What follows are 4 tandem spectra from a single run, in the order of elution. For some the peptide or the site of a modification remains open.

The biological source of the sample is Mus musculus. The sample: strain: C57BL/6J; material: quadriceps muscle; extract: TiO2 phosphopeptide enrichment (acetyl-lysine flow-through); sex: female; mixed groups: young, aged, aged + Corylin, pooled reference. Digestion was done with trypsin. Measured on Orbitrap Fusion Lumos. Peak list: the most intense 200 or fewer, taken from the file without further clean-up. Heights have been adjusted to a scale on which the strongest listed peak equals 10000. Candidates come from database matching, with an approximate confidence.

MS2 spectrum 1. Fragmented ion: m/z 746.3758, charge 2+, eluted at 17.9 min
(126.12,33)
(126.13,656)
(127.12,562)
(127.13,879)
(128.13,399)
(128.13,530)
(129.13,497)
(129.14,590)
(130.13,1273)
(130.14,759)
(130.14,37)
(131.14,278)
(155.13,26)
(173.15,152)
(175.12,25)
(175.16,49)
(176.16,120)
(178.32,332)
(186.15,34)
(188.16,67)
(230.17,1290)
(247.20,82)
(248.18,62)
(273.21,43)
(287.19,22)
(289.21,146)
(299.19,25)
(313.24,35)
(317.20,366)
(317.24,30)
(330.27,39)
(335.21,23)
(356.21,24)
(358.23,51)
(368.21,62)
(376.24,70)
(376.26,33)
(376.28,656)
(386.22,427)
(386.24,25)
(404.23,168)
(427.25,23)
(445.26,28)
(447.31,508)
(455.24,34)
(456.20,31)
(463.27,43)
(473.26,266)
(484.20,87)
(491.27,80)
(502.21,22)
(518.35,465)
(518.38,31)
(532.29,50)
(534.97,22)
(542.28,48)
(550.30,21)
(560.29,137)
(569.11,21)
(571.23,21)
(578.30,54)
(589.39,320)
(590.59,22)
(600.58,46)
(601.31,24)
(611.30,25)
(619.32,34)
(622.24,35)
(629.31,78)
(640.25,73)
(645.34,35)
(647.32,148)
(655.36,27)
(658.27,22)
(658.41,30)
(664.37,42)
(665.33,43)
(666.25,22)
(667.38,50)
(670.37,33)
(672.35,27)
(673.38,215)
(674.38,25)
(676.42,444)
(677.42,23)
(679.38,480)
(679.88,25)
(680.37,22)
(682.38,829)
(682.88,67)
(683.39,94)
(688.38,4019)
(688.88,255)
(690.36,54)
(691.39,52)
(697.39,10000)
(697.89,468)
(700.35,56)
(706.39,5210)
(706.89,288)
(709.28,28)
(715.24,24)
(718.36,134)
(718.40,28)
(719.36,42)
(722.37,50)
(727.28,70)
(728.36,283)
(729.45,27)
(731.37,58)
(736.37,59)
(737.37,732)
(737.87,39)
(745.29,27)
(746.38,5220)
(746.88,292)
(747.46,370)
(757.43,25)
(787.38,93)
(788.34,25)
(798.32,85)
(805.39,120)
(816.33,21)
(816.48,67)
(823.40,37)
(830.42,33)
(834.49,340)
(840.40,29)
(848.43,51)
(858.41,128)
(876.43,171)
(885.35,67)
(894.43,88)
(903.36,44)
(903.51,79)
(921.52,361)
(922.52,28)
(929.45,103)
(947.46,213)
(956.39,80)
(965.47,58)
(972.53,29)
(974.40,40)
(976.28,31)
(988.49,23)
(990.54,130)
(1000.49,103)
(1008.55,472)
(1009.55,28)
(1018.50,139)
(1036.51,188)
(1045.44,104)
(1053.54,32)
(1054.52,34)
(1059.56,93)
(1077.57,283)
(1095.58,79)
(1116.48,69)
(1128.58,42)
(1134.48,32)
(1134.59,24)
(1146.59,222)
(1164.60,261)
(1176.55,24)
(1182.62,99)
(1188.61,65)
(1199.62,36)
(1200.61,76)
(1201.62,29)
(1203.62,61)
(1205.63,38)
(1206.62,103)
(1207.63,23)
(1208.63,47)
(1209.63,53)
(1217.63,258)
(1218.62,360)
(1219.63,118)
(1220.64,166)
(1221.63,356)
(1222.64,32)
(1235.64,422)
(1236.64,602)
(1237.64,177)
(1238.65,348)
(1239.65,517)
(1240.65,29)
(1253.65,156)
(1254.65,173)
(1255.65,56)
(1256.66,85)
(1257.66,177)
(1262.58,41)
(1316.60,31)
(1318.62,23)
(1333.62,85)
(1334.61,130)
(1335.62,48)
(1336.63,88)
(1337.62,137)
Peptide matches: {"[TMT6plex]-SS[Phospho]SSSASAAAK[TMT6plex]": "uncertain", "[TMT6plex]-SSS[Phospho]SSASAAAK[TMT6plex]": "outside chance"}
Observed mass: 1490.737 Da
Identified fragments, taking the likeliest candidate: 126.12: reporter ion, 126.13: reporter ion, 127.12: reporter ion, 127.13: reporter ion, 128.13: reporter ion, 128.13: reporter ion, 129.13: reporter ion, 129.14: reporter ion, 130.13: reporter ion, 130.14: reporter ion, 130.14: reporter ion, 131.14: reporter ion, 230.17: intact tag, 289.21: a1+, 317.20: b1+, 376.28: y1+, 386.22: b2-H3PO4+, 447.31: y2+, 456.20: a2+, 473.26: b3-H3PO4+, 484.20: b2+, 518.35: y3+, 560.29: b4-H3PO4+, 571.23: b3+, 589.39: y4+, 640.25: b4-H2O+, 647.32: b5-H3PO4+, 658.27: b4+, 658.41: y5-H2O+, 676.42: y5+, 677.42: y5+ 13C, 697.39: prec-H3PO4++, 697.89: prec-H3PO4++ 13C, 718.36: b6-H3PO4+, 719.36: b6-H3PO4+ 13C, 727.28: b5-H2O+, 729.45: y6-H2O+, 737.37: prec-H2O++, 737.87: prec-H2O++ 13C, 746.38: prec++, 746.88: prec++ 13C, 788.34: a6+, 798.32: b6-H2O+, 805.39: b7-H3PO4+, 816.33: b6+, 816.48: y7-H2O+, 834.49: y7+, 876.43: b8-H3PO4+, 885.35: b7-H2O+, 903.36: b7+, 903.51: y8-H2O+, 921.52: y8+, 922.52: y8+ 13C, 947.46: b9-H3PO4+, 956.39: b8-H2O+, 974.40: b8+, 990.54: y9-H2O+, 1008.55: y9+, 1009.55: y9+ 13C, 1018.50: b10-H3PO4+, 1045.44: b9+, 1077.57: y10-H3PO4+, 1116.48: b10+

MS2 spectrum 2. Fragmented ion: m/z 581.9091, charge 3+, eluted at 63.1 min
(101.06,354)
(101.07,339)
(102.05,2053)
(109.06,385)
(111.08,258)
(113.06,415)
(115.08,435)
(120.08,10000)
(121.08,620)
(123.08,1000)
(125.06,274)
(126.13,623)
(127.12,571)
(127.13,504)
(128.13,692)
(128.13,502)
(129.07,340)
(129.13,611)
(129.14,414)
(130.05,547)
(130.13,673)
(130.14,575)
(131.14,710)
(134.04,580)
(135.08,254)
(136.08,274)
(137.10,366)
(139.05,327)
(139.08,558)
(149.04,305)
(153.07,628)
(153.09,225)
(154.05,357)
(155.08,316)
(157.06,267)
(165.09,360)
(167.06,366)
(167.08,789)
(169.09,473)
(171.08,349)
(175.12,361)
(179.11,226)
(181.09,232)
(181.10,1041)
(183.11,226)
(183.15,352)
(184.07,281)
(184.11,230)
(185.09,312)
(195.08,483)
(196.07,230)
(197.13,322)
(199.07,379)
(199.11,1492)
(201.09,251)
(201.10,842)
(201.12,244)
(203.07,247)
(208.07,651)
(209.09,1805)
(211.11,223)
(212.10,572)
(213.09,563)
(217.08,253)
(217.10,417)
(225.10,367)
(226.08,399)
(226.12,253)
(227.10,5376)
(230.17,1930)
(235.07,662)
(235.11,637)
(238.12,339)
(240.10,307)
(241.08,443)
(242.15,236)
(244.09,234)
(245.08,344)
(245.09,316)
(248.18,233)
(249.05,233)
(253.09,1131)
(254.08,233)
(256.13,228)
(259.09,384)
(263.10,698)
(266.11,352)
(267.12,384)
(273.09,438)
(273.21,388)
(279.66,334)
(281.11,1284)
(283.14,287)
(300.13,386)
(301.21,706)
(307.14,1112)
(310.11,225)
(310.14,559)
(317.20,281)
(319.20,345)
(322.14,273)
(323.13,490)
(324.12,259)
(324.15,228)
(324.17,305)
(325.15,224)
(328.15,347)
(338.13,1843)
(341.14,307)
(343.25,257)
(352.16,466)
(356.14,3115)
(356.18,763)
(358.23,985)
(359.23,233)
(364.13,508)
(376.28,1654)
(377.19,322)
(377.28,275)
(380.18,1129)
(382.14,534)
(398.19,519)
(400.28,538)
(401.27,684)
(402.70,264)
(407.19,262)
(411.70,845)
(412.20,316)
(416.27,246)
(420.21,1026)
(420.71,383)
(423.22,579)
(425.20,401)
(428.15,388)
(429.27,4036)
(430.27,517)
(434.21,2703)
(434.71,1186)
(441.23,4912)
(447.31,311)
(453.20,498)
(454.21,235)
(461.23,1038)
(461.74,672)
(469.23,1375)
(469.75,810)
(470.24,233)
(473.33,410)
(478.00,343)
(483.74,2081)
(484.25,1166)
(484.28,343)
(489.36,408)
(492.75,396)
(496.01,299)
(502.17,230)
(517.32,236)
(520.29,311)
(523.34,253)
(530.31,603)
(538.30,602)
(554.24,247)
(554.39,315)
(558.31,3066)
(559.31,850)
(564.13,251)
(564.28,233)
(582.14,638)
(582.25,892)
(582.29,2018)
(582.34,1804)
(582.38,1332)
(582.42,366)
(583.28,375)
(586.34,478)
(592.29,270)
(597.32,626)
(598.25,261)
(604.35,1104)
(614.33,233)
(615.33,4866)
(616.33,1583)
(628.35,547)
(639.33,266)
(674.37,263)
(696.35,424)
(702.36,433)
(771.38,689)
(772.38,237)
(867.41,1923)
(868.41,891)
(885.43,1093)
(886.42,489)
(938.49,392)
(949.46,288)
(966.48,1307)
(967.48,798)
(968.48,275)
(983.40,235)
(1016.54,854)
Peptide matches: {"[TMT6plex]-AGAEGSS[Phospho]NVFSM[Oxidation]FD": "probable", "[TMT6plex]-AGAEGSSNVFS[Phospho]M[Oxidation]FD": "outside chance"}
Mass error: -0.4 ppm
Cleavages seen: 10 of 13
Observed mass: 1742.705 Da
Order not shown by the fragments: S7-N8, V9-S11
Identified fragments, taking the likeliest candidate: 102.05: Imm-E, 120.08: Imm-F, 121.08: Imm-F 13C, 126.13: reporter ion, 127.12: reporter ion, 127.13: reporter ion, 128.13: reporter ion, 128.13: reporter ion, 129.13: reporter ion, 129.14: reporter ion, 130.13: reporter ion, 130.14: reporter ion, 131.14: reporter ion, 134.04: y1+, 230.17: intact tag, 263.10: y2-H2O+, 273.21: a1+, 281.11: y2+, 301.21: b1+, 358.23: b2+, 359.23: b2+ 13C, 364.13: FSM[Oxidation]-H2O internal, 382.14: FSM[Oxidation] internal, 401.27: a3+, 428.15: y3+, 429.27: b3+, 430.27: b3+ 13C, 530.31: a4+, 558.31: b4+, 559.31: b4+ 13C, 597.32: b5-H2O+, 598.25: y5-CH4SO+, 615.33: b5+, 616.33: b5+ 13C, 674.37: a6+, 702.36: b6+, 771.38: b7-H3PO4+, 772.38: b7-H3PO4+ 13C, 885.43: b8-H3PO4+, 983.40: b8+

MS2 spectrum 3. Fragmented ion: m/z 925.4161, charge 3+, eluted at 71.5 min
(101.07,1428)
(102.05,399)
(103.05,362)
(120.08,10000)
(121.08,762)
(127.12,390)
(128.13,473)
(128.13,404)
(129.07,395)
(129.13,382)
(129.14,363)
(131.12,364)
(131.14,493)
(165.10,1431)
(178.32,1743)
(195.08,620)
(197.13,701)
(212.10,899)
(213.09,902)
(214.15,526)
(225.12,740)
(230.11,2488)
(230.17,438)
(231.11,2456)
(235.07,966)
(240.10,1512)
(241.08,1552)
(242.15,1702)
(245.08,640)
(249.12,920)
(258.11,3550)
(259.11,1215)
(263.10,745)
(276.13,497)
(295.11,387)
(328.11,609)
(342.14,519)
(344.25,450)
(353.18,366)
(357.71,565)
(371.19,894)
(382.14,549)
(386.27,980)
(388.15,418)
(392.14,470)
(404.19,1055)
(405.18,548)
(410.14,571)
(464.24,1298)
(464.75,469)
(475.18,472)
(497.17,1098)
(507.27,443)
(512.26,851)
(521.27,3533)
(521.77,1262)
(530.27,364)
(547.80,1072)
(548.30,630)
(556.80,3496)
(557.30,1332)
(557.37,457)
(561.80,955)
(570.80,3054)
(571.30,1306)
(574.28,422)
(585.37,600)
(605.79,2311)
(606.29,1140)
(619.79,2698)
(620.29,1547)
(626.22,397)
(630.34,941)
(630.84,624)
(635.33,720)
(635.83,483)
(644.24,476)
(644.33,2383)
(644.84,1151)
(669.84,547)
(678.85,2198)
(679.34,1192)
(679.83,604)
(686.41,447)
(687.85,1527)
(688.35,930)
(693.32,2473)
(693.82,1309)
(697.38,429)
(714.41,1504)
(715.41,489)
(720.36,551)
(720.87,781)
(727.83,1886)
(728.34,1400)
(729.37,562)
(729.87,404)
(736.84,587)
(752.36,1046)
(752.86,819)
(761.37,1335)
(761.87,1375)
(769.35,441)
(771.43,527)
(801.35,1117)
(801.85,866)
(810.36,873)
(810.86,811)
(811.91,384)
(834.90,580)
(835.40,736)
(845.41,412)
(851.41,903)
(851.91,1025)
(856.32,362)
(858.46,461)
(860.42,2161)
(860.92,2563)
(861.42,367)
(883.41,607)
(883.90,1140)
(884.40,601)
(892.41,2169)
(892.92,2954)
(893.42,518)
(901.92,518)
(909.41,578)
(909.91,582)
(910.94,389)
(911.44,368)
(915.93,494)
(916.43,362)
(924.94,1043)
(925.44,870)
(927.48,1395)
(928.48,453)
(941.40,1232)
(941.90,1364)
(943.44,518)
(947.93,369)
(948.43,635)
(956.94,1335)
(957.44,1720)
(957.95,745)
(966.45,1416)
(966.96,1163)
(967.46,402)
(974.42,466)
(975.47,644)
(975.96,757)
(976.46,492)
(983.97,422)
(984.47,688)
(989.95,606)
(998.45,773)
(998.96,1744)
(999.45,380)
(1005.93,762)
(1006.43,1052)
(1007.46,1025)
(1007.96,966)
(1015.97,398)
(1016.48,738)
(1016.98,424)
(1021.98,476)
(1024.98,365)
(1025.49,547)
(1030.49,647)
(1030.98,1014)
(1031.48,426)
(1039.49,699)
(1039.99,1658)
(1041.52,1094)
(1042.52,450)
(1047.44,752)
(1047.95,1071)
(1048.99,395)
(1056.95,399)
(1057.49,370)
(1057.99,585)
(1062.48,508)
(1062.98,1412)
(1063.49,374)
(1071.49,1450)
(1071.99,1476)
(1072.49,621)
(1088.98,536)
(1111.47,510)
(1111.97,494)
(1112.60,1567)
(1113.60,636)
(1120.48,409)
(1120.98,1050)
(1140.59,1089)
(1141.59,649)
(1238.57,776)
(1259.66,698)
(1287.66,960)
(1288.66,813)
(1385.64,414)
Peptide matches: {"[TMT6plex]-RAGAEGSS[Phospho]NVFSM[Oxidation]FDQTQIQEF": "uncertain", "[TMT6plex]-RAGAEGS[Phospho]SNVFSM[Oxidation]FDQTQIQEF": "uncertain"}
Observed mass: 2773.226 Da
Identified fragments, taking the likeliest candidate: 101.07: Imm-Q, 102.05: Imm-E, 120.08: Imm-F, 121.08: Imm-F 13C, 127.12: reporter ion, 128.13: reporter ion, 128.13: reporter ion, 129.13: reporter ion, 129.14: reporter ion, 131.14: reporter ion, 230.17: intact tag, 240.10: GAE-H2O internal, 258.11: GAE internal, 353.18: IQE-H2O internal, 357.71: b5++, 371.19: IQE internal, 382.14: FSM[Oxidation] internal, 386.27: b1+, 405.18: y3-H2O+, 410.14: M[Oxidation]FD internal, 464.24: b8-H3PO4++, 464.75: b8-H3PO4++ 13C, 497.17: SM[Oxidation]FD internal, 521.27: b9-H3PO4++, 521.77: b9-H3PO4++ 13C, 557.37: a4+, 570.80: b10-H3PO4++, 571.30: b10-H3PO4++ 13C, 585.37: b4+, 619.79: b10++, 620.29: b10++ 13C, 644.33: b11-H3PO4++, 644.84: b11-H3PO4++ 13C, 686.41: a5+, 687.85: b12-H3PO4++, 688.35: b12-H3PO4++ 13C, 693.32: b11++, 693.82: b11++ 13C, 697.38: b5-NH3+, 714.41: b5+, 715.41: b5+ 13C, 727.83: b12-H2O++, 728.34: b12-H2O++ 13C, 736.84: b12++, 761.37: b13-H3PO4++, 761.87: b13-H3PO4++ 13C, 771.43: b6+, 801.35: b13-H2O++, 801.85: b13-H2O++ 13C, 810.36: b13++, 810.86: b13++ 13C, 834.90: b14-H3PO4++, 835.40: b14-H3PO4++ 13C, 858.46: b7+, 892.41: b15-H3PO4++, 892.92: b15-H3PO4++ 13C, 893.42: b15-H3PO4++ 13C2, 927.48: b8-H3PO4+, 928.48: b8-H3PO4+ 13C, 941.40: b15++, 941.90: b15++ 13C, 1041.52: b9-H3PO4+, 1042.52: b9-H3PO4+ 13C, 1047.44: b17-NH3++, 1047.95: b17-NH3++ 13C, 1111.47: b18-NH3++, 1111.97: b18-NH3++ 13C, 1140.59: b10-H3PO4+, 1141.59: b10-H3PO4+ 13C, 1238.57: b10+, 1287.66: b11-H3PO4+, 1288.66: b11-H3PO4+ 13C, 1385.64: b11+

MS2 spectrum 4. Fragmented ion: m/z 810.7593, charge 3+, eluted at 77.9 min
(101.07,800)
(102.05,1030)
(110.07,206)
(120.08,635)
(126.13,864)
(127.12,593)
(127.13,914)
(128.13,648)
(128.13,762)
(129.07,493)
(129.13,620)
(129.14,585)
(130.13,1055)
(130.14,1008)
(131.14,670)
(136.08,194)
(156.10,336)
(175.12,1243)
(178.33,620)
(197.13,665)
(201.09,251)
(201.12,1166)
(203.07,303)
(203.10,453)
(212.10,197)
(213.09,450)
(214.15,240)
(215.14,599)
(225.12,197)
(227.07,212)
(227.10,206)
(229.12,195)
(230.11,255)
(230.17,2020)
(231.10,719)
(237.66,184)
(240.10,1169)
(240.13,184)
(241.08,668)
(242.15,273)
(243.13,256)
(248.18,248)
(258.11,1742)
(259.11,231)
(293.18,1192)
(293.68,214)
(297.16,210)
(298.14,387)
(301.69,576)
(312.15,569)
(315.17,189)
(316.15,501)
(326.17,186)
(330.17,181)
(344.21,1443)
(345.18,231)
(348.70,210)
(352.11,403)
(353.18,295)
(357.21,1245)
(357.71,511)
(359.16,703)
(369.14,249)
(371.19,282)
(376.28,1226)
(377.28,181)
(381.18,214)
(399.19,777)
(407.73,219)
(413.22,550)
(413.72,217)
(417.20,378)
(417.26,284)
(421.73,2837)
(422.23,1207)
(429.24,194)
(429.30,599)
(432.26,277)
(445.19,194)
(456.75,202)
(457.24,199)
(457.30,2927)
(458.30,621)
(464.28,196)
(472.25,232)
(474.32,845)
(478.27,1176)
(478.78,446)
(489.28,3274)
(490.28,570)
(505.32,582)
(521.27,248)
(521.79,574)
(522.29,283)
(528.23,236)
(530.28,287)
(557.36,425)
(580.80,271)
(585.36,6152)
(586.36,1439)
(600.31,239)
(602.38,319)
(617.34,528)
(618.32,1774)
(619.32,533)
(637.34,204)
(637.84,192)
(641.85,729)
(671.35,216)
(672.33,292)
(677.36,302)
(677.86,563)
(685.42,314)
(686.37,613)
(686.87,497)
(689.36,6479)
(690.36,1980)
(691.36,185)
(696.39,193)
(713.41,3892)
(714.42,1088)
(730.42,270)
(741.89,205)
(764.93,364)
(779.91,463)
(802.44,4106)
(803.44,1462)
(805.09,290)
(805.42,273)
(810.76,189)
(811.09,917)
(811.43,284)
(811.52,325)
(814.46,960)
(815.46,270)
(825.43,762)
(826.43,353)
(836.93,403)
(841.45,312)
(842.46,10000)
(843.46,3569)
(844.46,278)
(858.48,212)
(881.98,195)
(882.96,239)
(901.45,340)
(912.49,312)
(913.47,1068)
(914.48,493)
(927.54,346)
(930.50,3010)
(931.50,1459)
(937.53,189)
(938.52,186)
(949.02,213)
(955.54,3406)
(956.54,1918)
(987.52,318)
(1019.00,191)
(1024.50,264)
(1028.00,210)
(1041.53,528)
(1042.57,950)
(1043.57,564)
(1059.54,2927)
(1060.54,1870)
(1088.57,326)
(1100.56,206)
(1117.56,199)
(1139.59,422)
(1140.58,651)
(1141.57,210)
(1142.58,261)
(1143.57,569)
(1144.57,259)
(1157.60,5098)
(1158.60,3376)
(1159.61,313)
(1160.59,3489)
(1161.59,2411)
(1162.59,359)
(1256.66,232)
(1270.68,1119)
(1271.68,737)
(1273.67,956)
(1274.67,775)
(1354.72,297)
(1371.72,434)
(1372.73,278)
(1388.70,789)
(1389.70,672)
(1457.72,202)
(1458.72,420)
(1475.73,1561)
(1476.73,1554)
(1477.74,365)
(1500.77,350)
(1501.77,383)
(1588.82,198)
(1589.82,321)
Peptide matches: {"[TMT6plex]-NLQQEISDLTEQIAEGGK[Lactyl]R": "favoured"}
Observed mass: 2429.256 Da
Identified fragments: 101.07: Imm-Q, 102.05: Imm-E, 126.13: reporter ion, 127.12: reporter ion, 127.13: reporter ion, 128.13: reporter ion, 128.13: reporter ion, 129.13: reporter ion, 129.14: reporter ion, 130.13: reporter ion, 130.14: reporter ion, 131.14: reporter ion, 175.12: y1+, 197.13: LT-H2O internal, 201.09: AE internal, 201.12: IS internal, 203.07: SD internal, 203.10: TE-CO internal, 213.09: TE-H2O internal, 214.15: LQ-CO internal, 215.14: LT internal, 225.12: EI-H2O internal, 229.12: DL internal, 230.11: QE-CO internal, 230.17: intact tag, 231.10: TE internal, 240.10: QE-H2O internal, 242.15: LQ internal, 243.13: EI internal, 258.11: QE internal, 259.11: QE internal 13C, 298.14: ISD-H2O internal, 312.15: EIS-H2O internal, 315.17: GGK[Lactyl] internal, 316.15: ISD internal, 330.17: EIS internal, 344.21: b1+, 345.18: y6++, 353.18: QEI-H2O internal, 359.16: TEQ internal, 371.19: QEI internal, 417.20: SDLT internal, 429.30: a2+, 432.26: y3+, 445.19: EISD internal, 456.75: y8-H2O++, 457.24: y8-NH3++, 457.30: b2+, 458.30: b2+ 13C, 472.25: y4-NH3+, 489.28: y4+, 490.28: y4+ 13C, 521.27: y9-H2O++, 530.28: y9++, 557.36: a3+, 580.80: y10++, 585.36: b3+, 586.36: b3+ 13C, 600.31: y5-H2O+, 618.32: y5+, 619.32: y5+ 13C, 637.34: y11++, 637.84: y11++ 13C, 671.35: y6-H2O+, 672.33: y6-NH3+, 685.42: a4+, 689.36: y6+, 690.36: y6+ 13C, 691.36: y6+ 13C2, 696.39: b4-NH3+, 713.41: b4+, 714.42: b4+ 13C, 802.44: y7+, 803.44: y7+ 13C, 810.76: prec+++, 814.46: a5+, 815.46: a5+ 13C, 825.43: b5-NH3+, 826.43: b5-NH3+ 13C, 842.46: b5+, 843.46: b5+ 13C, 844.46: b5+ 13C2, 912.49: y8-H2O+, 913.47: y8-NH3+, 914.48: y8-NH3+ 13C, 927.54: a6+, 930.50: y8+, 931.50: y8+ 13C, 937.53: b6-H2O+, 938.52: b6-NH3+, 955.54: b6+, 956.54: b6+ 13C, 1041.53: y9-H2O+, 1042.57: b7+, 1043.57: b7+ 13C, 1059.54: y9+, 1060.54: y9+ 13C, 1139.59: b8-H2O+, 1140.58: b8-NH3+, 1141.57: b8-NH3+ 13C, 1142.58: y10-H2O+, 1143.57: y10-NH3+, 1144.57: y10-NH3+ 13C, 1157.60: b8+, 1158.60: b8+ 13C, 1159.61: b8+ 13C2, 1160.59: y10+, 1161.59: y10+ 13C, 1162.59: y10+ 13C2, 1270.68: b9+, 1271.68: b9+ 13C, 1273.67: y11+, 1274.67: y11+ 13C, 1371.72: b10+, 1372.73: b10+ 13C, 1388.70: y12+, 1389.70: y12+ 13C, 1457.72: y13-H2O+, 1475.73: y13+, 1476.73: y13+ 13C, 1477.74: y13+ 13C2, 1500.77: b11+, 1501.77: b11+ 13C, 1588.82: y14+, 1589.82: y14+ 13C